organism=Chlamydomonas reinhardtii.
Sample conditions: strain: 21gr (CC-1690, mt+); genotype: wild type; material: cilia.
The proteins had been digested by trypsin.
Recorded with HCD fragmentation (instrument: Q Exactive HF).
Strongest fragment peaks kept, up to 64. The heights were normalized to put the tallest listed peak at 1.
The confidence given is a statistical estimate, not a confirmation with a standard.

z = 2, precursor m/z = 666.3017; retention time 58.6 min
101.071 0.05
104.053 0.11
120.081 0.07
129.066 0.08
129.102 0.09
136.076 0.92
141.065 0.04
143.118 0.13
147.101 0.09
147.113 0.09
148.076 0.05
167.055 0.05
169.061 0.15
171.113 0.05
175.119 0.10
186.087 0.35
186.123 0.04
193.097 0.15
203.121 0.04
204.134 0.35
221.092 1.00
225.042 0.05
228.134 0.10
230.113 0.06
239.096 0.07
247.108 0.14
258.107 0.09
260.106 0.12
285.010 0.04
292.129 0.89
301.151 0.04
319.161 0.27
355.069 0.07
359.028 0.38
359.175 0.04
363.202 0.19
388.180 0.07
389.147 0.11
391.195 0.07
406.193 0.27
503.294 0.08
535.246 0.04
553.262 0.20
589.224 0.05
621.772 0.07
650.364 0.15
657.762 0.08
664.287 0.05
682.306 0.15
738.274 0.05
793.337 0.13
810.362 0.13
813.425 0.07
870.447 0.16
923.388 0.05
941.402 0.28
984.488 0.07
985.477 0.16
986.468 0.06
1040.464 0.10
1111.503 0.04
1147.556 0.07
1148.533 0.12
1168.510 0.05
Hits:
#1 YGAVMQEFSN[Deamidated]GK | confident
Molecular formula: C58H86N14O20S
Mass error: +1.9 ppm
Share of listed intensity explained: 70%
Cleavages seen: 10 of 11
Observed mass: 1330.589 Da
Fragment matches: {"immonium Q": 101.071, "immonium M": 104.053, "immonium F": 120.081, "int GA": 129.066, "y1-H2O": 129.102, "immonium Y": 136.076, "int AV-CO": 143.118, "y1": 147.113, "int AV": 171.113, "y2-H2O": 186.123, "a2": 193.097, "y2": 204.134, "b2": 221.092, "int GAV": 228.134, "int QE-CO": 230.113, "int QE": 258.107, "int MQ": 260.106, "b3": 292.129, "y3-H2O": 301.151, "y3": 319.161, "int VMQ": 359.175, "a4": 363.202, "y4-H2O": 388.180, "int MQE": 389.147, "b4": 391.195, "y4": 406.193, "y5-H2O": 535.246, "y5": 553.262, "y6-H2O": 664.287, "y6": 682.306, "y7-NH3": 793.337, "y7": 810.362, "y8-H2O": 923.388, "y8": 941.402, "y9": 1040.464, "y10": 1111.503}